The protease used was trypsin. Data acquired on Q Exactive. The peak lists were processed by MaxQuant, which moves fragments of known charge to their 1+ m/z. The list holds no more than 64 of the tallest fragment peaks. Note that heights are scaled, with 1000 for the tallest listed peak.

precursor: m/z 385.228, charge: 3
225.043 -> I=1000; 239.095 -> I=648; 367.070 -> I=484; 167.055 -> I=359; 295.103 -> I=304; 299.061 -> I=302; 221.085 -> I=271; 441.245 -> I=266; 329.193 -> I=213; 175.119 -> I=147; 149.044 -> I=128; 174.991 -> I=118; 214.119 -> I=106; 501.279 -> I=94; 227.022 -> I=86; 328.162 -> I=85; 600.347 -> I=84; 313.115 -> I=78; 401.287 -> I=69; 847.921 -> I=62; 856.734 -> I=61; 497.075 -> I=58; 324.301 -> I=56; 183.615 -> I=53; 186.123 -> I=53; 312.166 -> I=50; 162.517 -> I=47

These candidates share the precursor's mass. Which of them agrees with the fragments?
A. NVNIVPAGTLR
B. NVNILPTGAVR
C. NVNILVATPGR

C fits best. Matching b and y ions: 4 for A, 5 for B and 7 for C.

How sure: 0.99
Interpreted peaks: 175.119 = y1, 186.123 = a2, 214.119 = b2, 312.166 = y3-17, 328.162 = b3, 329.193 = y3, 441.245 = b4, 501.279 = y5, 600.347 = y6